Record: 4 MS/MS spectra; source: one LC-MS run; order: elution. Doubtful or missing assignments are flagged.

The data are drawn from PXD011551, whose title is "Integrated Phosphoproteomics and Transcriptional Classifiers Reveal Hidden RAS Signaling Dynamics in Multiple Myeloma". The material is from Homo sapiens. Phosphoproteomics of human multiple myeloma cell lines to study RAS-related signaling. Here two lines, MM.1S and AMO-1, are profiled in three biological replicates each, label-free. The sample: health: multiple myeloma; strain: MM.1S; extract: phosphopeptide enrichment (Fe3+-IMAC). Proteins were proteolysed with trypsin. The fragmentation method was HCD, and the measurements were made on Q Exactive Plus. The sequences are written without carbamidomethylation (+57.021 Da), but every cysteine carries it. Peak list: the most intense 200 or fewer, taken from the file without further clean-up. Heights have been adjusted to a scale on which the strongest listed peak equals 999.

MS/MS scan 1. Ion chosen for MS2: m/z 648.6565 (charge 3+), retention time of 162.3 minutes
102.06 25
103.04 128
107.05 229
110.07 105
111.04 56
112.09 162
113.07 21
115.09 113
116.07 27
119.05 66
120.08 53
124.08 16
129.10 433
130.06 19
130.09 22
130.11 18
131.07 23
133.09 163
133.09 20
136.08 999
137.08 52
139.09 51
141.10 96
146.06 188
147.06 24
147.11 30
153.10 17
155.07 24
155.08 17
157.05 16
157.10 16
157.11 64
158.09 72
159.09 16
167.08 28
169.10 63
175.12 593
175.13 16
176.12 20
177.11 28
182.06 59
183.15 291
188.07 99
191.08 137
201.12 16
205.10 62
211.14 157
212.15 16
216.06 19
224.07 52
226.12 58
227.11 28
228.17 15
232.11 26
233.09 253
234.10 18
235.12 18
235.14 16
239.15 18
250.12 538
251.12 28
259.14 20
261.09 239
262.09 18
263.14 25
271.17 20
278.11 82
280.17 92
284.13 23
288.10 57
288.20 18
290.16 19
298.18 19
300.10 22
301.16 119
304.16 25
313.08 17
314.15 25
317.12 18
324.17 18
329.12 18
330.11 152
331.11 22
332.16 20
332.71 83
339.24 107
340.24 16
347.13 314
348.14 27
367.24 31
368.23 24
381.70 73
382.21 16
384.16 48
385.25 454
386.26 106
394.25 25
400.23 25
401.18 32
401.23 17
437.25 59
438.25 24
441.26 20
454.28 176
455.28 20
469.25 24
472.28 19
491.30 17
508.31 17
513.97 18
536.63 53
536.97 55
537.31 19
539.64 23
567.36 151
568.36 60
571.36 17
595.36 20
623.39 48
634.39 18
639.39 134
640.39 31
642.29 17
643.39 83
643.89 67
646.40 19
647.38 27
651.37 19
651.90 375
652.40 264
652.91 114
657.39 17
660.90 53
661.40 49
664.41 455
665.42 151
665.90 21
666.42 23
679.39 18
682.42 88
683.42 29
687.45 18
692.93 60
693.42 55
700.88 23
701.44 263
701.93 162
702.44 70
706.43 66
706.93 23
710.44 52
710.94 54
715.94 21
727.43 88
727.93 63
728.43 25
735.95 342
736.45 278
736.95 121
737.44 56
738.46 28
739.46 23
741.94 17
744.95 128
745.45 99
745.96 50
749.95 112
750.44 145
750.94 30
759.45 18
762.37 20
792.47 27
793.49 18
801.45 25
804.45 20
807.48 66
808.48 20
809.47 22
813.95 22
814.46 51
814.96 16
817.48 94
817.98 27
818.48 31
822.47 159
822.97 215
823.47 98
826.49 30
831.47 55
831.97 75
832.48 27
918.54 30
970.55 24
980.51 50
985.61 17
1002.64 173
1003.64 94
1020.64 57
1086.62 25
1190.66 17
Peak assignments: y1 +R 175.12, y2 +L 288.20, y3 +P 385.25, y6 2+ +PLS[Phospho] 381.70, y12 2+ 700.88, b2 +NY 278.11, y1-H2O 157.11, y1-NH3 158.09, y2-NH3 271.17, y3-H2O 367.24, y3-NH3 368.23, y4-H3PO4 454.28, y5-H3PO4 567.36, y5-H2O 2+ 324.17, y6-H3PO4 664.41, y6-H3PO4 2+ 332.71, y9-H3PO4 1002.64, y11-H3PO4 2+ 623.39, y12-H3PO4 2+ 651.90, y13-H3PO4 2+ 701.44, b2-NH3 261.09, b3-H3PO4 347.13, a2 250.12, internal VG-CO 129.10, internal VG 157.10, internal PL-CO 183.15, internal PL 211.14, internal GSR 301.16, internal PLK 339.24, internal VGSR 400.23, immonium R-NH3 112.09, immonium Y 136.08, internal VG-CO isotope 130.11, immonium Y isotope 137.08, y1 isotope 176.12, internal PL isotope 212.15, a2 isotope 251.12, b2-NH3 isotope 262.09, internal PLK isotope 340.24, b3-H3PO4 isotope 348.14, y3 isotope 386.26, y4-H3PO4 isotope 455.28, y5-H3PO4 isotope 568.36, y12-H3PO4 2+ isotope 652.40, y12-H3PO4 2+ 2nd isotope 652.91, y6-H3PO4 isotope 665.42, y6-H3PO4 2nd isotope 666.42, y13-H3PO4 2+ isotope 701.93, y13-H3PO4 2+ 2nd isotope 702.44, y9-H3PO4 isotope 1003.64
Ranking:
1. NYS[Phospho]VGSRPLKPLS[Phospho]PLR [almost certain, 99%]
Share of listed intensity explained: 51%; Residues whose order the peaks leave open: N1-Y2, S3-V4, G5-K10, P11-S13

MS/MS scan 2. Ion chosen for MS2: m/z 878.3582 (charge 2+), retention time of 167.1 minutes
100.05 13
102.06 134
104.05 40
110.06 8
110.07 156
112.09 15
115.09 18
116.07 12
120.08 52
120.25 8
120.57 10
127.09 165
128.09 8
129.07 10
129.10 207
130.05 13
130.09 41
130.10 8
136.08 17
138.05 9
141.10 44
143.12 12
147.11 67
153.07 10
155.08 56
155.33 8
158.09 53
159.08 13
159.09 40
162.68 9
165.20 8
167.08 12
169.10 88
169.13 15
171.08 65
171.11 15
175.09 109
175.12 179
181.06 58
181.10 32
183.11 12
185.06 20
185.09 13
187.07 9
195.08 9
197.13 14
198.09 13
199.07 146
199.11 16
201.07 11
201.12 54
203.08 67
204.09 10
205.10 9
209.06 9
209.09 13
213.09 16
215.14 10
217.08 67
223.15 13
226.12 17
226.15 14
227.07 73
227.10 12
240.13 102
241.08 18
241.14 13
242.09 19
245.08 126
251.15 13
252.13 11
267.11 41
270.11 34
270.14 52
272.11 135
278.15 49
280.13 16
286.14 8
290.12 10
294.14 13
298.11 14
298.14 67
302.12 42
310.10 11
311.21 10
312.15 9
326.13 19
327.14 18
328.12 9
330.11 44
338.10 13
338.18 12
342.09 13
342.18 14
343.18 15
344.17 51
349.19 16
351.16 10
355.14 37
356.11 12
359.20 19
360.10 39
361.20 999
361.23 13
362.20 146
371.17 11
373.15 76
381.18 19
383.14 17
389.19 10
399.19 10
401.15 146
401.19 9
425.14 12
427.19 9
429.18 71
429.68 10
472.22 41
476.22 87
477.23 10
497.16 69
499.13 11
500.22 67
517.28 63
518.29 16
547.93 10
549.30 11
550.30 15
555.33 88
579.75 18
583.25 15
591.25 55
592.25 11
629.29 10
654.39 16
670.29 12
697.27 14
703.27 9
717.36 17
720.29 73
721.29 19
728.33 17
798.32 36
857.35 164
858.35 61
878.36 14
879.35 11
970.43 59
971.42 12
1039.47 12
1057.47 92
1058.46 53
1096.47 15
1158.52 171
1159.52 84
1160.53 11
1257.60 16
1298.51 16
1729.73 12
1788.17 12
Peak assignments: y1 +R 175.12, y2 +W 361.20, y3 +D 476.22, y4 +D 591.25, y5 +E 720.29, y6 +H 857.35, y7 +L 970.43, y8 +S 1057.47, y9 +T 1158.52, y10 +V 1257.60, y10 2+ 629.29, b2 +AM 203.08, b4 +S[Phospho]E 499.13, y1-NH3 158.09, y2-NH3 344.17, y5-NH3 703.27, y12-H3PO4 2+ 728.33, b3-H3PO4 272.11, b4-H3PO4 401.15, b5-H3PO4 500.22, a2 175.09, a3 342.09, parent 2+ 878.36, internal VT-H2O 183.11, internal VT 201.12, internal ED-CO 217.08, internal LH-CO 223.15, internal ED-H2O 227.07, internal ED 245.08, internal LH 251.15, internal HE 267.11, internal SLH 338.18, internal EDD 360.10, internal S[Phospho]EVT 497.16, immonium E 102.06, immonium M 104.05, immonium H 110.07, immonium R-NH3 112.09, immonium W 159.09, b2 isotope 204.09, y2 isotope 362.20, y3 isotope 477.23, y5 isotope 721.29, y6 isotope 858.35, y9 isotope 1159.52, y9 2nd isotope 1160.53
Ranking:
1. AMS[Phospho]EVTSLHEDDWR [almost certain, 99%]
Share of listed intensity explained: 56%; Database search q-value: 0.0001; Residues whose order the peaks leave open: A1-M2, S3-E4

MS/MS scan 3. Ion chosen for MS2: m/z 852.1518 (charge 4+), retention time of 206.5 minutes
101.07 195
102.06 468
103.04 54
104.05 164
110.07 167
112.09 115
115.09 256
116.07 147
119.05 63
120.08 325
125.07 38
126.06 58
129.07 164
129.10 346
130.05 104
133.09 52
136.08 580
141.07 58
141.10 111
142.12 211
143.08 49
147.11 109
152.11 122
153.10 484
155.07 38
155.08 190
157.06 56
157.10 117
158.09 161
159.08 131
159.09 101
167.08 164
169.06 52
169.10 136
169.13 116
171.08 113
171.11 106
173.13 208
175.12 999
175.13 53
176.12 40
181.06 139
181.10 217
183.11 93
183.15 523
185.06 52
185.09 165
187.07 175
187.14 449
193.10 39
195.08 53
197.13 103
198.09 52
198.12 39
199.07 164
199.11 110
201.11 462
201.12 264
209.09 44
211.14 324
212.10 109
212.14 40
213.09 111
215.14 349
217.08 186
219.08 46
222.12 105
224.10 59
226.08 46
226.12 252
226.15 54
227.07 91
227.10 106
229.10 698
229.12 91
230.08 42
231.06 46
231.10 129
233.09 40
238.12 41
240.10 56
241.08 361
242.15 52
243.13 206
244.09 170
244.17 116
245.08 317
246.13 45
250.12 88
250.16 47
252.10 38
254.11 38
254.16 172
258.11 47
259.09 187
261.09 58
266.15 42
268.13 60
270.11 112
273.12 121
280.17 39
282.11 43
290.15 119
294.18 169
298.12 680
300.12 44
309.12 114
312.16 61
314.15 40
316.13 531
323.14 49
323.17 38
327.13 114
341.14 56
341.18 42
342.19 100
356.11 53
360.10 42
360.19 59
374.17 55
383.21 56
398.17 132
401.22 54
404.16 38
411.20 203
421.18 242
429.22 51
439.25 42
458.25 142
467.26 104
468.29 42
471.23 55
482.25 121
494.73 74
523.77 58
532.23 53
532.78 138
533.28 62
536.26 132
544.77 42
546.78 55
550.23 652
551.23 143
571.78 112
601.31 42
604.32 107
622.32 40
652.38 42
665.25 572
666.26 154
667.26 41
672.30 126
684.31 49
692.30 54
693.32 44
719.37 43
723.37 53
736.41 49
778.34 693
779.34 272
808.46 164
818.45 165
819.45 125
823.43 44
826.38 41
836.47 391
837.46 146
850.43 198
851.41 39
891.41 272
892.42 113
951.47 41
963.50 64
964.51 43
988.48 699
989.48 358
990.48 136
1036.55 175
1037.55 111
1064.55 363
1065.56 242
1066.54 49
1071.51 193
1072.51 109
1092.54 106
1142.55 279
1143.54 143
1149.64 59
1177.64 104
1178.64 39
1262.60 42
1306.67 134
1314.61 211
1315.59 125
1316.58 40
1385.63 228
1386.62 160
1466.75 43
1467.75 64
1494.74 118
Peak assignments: y1 +R 175.12, y2 +D 290.15, y3 +M 421.18, y4 +E 550.23, y5 +D 665.25, y6 +L 778.34, y7 +L 891.41, y8 +P 988.48, b2 +LT 215.14, b4 +PR 468.29, b6 +PS 652.38, b8 +PS 836.47, b9 2+ +P 467.26, b10 +M 1064.55, b10 2+ 532.78, b11 +I 1177.64, b12 +E 1306.67, b14 +ST 1494.74, y1-NH3 158.09, y2-NH3 273.12, y3-NH3 404.16, y9-H3PO4 1071.51, y9-H3PO4 2+ 536.26, y10-H3PO4 1142.55, y10-H3PO4 2+ 571.78, y13-H3PO4 1385.63, y13-H3PO4 2+ 693.32, b2-H2O 197.13, b3-H2O 294.18, b8-H2O 818.45, b9-H2O 2+ 458.25, b10-H2O 2+ 523.77, a2 187.14, a11 1149.64, a14 1466.75, internal IAG 242.15, internal AGD 244.09, internal SPM-H2O 298.12, internal SPM 316.13, internal PMI 342.19, internal MIE 374.17, internal SPMI 429.22, internal PLLD 439.25, internal PMIE 471.23, immonium E 102.06, immonium M 104.05, immonium R-NH3 112.09, y1 isotope 176.12, b10 2+ isotope 533.28, y4 isotope 551.23, y5 isotope 666.26, y5 2nd isotope 667.26, y6 isotope 779.34, b8-H2O isotope 819.45, y7 isotope 892.42, y8 isotope 989.48, y8 2nd isotope 990.48, b10 isotope 1065.56, y9-H3PO4 isotope 1072.51, b11 isotope 1178.64, a14 isotope 1467.75
Ranking:
1. LTPRPSPSPMIESTPMSIAGDAT[Phospho]PLLDEMDR [almost certain, 99%]
Share of listed intensity explained: 44%; Residues whose order the peaks leave open: L1-T2, P3-R4, P5-S6, P7-S8, S13-T14, P15-T23

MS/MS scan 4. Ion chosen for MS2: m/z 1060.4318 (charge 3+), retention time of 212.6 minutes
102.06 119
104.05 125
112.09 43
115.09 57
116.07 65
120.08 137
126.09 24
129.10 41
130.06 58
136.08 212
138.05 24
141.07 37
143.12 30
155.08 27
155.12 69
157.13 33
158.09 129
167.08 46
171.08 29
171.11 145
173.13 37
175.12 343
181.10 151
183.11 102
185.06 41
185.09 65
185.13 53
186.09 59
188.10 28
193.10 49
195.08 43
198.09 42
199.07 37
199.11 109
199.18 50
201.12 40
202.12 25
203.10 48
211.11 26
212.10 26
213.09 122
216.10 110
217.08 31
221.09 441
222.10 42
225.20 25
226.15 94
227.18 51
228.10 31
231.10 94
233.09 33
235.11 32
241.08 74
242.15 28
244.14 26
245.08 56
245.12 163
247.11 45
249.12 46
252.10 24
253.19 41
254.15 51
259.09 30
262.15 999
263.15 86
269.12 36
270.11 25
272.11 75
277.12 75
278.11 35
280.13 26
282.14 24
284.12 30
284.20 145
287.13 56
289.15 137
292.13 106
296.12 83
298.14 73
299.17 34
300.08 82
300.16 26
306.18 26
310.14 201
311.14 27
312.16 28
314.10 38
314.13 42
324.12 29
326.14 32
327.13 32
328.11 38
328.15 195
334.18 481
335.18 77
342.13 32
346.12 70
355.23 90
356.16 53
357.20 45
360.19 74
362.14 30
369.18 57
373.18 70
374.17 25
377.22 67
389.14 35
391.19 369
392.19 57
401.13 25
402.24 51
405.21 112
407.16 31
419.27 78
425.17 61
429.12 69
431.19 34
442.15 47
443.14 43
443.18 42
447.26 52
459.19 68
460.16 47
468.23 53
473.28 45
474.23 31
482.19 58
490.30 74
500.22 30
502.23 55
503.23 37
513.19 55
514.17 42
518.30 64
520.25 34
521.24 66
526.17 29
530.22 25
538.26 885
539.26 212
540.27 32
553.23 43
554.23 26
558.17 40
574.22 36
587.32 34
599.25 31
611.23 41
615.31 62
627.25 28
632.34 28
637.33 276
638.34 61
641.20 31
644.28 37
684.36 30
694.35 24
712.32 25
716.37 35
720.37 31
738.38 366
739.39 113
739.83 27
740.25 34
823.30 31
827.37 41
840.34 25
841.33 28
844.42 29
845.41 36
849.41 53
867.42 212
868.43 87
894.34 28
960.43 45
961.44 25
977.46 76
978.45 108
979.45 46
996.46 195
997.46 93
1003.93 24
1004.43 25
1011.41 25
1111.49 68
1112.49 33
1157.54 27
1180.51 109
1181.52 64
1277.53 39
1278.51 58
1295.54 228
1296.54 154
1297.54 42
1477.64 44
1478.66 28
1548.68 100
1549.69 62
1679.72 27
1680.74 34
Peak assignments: y1 +R 175.12, y2 +S 262.15, y3 +E 391.19, y4 +F 538.26, y5 +V 637.33, y6 +T 738.38, y7 +E 867.42, y8 +E 996.46, y9 +D 1111.49, b2 +YG 221.09, b3 +L 334.18, b4 +L 447.26, b5 +A 518.30, b6 +N 632.34, b9 +TED 977.46, y1-NH3 158.09, y2-H2O 244.14, y2-NH3 245.12, y3-H2O 373.18, y3-NH3 374.17, y4-H2O 520.25, y4-NH3 521.24, y6-H2O 720.37, y7-H2O 849.41, y8-H2O 978.45, y10-H3PO4 1180.51, y11-H3PO4 1295.54, b6-NH3 615.31, b7-NH3 716.37, b8-H2O 844.42, b8-NH3 845.41, b9-NH3 960.43, b11-H2O 1157.54, a2 193.10, a3 306.18, a4 419.27, a5 490.30, internal GL-CO 143.12, internal LA-CO 157.13, internal GL 171.11, internal TV-CO 173.13, internal PT-H2O 181.10, internal TV-H2O 183.11, internal DP-CO 185.09, internal LA 185.13, internal AN 186.09, internal NT-CO 188.10, internal NT-H2O 198.09, internal ES-H2O 199.07, internal PT 199.11, internal LL-CO 199.18, internal TV 201.12, internal TE-CO 203.10, internal DP 213.09, internal NT 216.10, internal ES 217.08, internal LL 227.18, internal TE 231.10, internal EE-H2O 241.08, internal ED 245.08, internal FE-CO 249.12, internal EE 259.09, internal ANT-H2O 269.12, internal FE 277.12, internal GLL 284.20, internal ANT 287.13, internal LAN 299.17, internal PTE-H2O 310.14, internal EDP-H2O 324.12, internal TED-H2O 328.11, internal PTE 328.15, internal EDP 342.13, internal TED 346.12, internal GLLA 355.23, internal TEM 362.14, internal TEDP 443.18, internal PTEM 459.19, internal PTEMA 530.22, immonium E 102.06, immonium M 104.05, immonium R-NH3 112.09, immonium F 120.08, immonium Y 136.08, b2 isotope 222.10, y2 isotope 263.15, internal PTE-H2O isotope 311.14, b3 isotope 335.18, y3 isotope 392.19, y4 isotope 539.26, y4 2nd isotope 540.27, y5 isotope 638.34, y6 isotope 739.39, y7 isotope 868.43, b9-NH3 isotope 961.44, y8-H2O isotope 979.45, y8 isotope 997.46, y9 isotope 1112.49, y10-H3PO4 isotope 1181.52, y11-H3PO4 isotope 1296.54, y11-H3PO4 2nd isotope 1297.54
Ranking:
1. YGLLANTEDPTEMAS[Phospho]LDS[Phospho]DEETVFESR [more likely than not, 80%]
2. YGLLANTEDPT[Phospho]EMASLDS[Phospho]DEETVFESR [less likely, 15%]